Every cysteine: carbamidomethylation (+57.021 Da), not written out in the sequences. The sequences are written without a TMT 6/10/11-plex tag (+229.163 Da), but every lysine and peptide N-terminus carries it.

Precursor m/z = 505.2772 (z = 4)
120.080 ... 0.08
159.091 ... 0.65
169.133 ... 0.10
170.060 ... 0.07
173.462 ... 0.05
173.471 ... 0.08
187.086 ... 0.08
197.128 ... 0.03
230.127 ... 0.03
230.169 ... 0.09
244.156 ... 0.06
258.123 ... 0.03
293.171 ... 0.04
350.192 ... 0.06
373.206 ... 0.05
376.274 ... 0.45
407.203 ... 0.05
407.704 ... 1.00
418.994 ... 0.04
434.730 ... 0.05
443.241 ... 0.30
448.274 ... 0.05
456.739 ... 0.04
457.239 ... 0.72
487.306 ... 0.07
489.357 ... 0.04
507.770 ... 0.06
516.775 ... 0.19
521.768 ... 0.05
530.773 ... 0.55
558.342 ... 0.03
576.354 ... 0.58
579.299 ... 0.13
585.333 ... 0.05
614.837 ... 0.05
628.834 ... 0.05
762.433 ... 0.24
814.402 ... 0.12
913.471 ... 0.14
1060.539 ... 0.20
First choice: AFHNDVFPVWAEK
Probability correct: 99%
Other possibilities: none found
Modified residues: only the fixed ones
Chemical formula: C91[13C]8H142N20[15N]2O23
Explained intensity: 84%
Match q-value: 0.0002
From protein: Ornithine aminotransferase (CTHT_0070940, G0SFI4)
Labelled peaks: 120.080: immonium F; 159.091: immonium W; 169.133: PV-28 internal; 197.128: PV internal; 230.127: WA-28 internal; 230.169: whole tag; 244.156: y2-18^2; 258.123: WA internal; 293.171: b3^2; 350.192: b4^2; 373.206: y4-17^2; 376.274: y1; 407.704: b5^2; 448.274: b2; 457.239: b6^2; 487.306: y2-18; 521.768: b7-18^2; 530.773: b7^2; 558.342: y3-18; 576.354: y3; 579.299: b8^2; 585.333: b3; 628.834: b9^2; 762.433: y4; 814.402: b5; 913.471: b6; 1060.539: b7

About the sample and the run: Material from Thermochaetoides thermophila was analysed. Conditions of this sample: strain: CGMCC 3.17990; material: mycelium; medium: CCM medium; time: 3 days growth; temperature: 30, 50 and 55 °C mixed in one TMT set; fraction: 9. The protein sample was treated with trypsin for digestion. The instrument in this experiment was Q Exactive Plus; ions were fragmented by HCD.